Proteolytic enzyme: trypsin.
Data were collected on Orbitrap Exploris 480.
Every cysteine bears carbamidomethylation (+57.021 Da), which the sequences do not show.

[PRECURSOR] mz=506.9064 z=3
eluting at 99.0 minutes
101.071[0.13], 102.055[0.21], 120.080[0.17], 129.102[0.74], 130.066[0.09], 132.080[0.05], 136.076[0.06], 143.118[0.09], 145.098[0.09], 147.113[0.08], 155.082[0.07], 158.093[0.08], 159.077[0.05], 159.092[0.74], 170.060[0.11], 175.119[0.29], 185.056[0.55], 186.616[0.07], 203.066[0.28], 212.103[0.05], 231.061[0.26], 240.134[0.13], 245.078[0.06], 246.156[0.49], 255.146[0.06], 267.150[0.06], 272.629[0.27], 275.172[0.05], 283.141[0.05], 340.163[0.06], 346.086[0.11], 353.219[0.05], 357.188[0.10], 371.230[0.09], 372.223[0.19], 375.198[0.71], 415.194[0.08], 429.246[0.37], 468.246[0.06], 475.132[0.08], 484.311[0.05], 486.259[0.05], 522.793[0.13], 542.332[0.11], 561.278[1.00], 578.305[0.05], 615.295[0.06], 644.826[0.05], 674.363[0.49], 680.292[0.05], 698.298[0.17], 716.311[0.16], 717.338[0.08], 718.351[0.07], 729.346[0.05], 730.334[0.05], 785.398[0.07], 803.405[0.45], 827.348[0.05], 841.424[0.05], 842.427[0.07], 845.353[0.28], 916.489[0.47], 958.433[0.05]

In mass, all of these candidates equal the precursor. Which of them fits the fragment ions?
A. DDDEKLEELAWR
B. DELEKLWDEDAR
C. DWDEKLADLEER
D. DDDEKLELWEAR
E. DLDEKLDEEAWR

D, DDDEKLELWEAR. Matched b and y ions by option: 11 for A, 4 for B, 1 for C, 15 for D and 4 for E.

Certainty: secure
Ions assigned: 175.12 is y1, 246.16 is y2, 375.20 is y3, 561.28 is y4, 674.36 is y5, 803.41 is y6, 916.49 is y7, 522.79 is y8^2, 644.83 is y10^2, 231.06 is b2, 346.09 is b3, 475.13 is b4, 716.31 is b6, 845.35 is b7, 958.43 is b8, 158.09 is y1-NH3, 357.19 is y3-H2O, 272.63 is y4-NH3^2, 785.40 is y6-H2O, 698.30 is b6-H2O, 827.35 is b7-H2O, 203.07 is a2, 245.08 is DE internal, 353.22 is EKL-H2O internal, 371.23 is EKL internal, 484.31 is KLEL internal, 486.26 is DEKL internal, 102.06 is imm. E, 159.09 is imm. W